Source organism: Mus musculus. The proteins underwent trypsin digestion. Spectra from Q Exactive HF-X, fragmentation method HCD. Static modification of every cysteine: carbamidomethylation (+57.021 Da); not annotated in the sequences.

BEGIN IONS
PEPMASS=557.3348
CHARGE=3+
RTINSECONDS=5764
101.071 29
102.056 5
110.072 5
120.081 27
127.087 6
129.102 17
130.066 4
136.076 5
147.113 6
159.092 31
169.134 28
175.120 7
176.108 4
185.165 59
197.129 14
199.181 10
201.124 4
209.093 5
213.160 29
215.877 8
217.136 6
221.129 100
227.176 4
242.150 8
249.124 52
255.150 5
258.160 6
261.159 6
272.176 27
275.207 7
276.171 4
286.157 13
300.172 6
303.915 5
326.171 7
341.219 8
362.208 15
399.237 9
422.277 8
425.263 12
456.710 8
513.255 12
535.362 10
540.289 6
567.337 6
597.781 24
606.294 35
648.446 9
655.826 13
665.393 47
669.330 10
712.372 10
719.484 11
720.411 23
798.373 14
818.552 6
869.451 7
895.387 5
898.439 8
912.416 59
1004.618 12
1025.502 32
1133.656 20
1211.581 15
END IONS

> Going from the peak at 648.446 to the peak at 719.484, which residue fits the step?
Taking the difference yields 71.038, in agreement with alanine (A), residue mass 71.037.

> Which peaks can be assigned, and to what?
147.113 -> y1; 275.207 -> y2; 422.277 -> y3; 535.362 -> y4; 648.446 -> y5; 719.484 -> y6; 818.552 -> y7; 1004.618 -> y9; 1133.656 -> y10; 567.337 -> y10++; 665.393 -> y12++; 213.160 -> b2; 341.219 -> b3; 129.102 -> y1-H2O; 720.411 -> y13-H2O++; 185.165 -> a2; 326.171 -> int(PVE); 101.071 -> imm Q; 102.056 -> imm E; 120.081 -> imm F

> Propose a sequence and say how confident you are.
1. VLQPVEGEVAILFKK	0.99
Another precursor seems to contribute: TFLVWINEEDHLR [z=3] - 175.120 -> y1; 249.124 -> b2; 362.208 -> b3; 425.263 -> y3; 540.289 -> y4; 669.330 -> y5; 798.373 -> y6; 912.416 -> y7; 1025.502 -> y8; 1211.581 -> y9